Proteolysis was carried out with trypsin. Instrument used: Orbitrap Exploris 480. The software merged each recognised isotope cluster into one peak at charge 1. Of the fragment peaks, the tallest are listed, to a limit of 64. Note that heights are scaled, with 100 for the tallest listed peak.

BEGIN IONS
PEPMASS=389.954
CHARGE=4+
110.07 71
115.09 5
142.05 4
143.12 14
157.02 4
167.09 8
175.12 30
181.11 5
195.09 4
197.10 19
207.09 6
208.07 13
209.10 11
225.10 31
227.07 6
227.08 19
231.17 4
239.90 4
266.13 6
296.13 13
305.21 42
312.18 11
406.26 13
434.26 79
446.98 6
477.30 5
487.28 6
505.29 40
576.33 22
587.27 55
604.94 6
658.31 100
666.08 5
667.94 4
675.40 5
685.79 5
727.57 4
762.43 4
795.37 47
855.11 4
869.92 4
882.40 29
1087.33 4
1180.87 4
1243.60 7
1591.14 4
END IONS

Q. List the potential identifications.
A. [TMTpro]-EAAVSHAGSMHR, probability 0.99

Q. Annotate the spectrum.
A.
* 110.07 = imm. H
* 175.12 = y1
* 181.11 = int HA-CO
* 197.10 = int SH-CO
* 207.09 = int SH-H2O
* 209.10 = int HA
* 225.10 = int SH
* 296.13 = int SHA
* 305.21 = cleaved tag
* 312.18 = y2
* 406.26 = a1
* 434.26 = b1
* 477.30 = a2
* 487.28 = b2-H2O
* 505.29 = b2
* 576.33 = b3
* 587.27 = y5
* 658.31 = y6
* 675.40 = b4
* 762.43 = b5
* 795.37 = y7
* 882.40 = y8

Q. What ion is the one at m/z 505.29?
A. m/z: 505.29 | Ion: b2 | Description: the first 2 residues (EA), charge 1+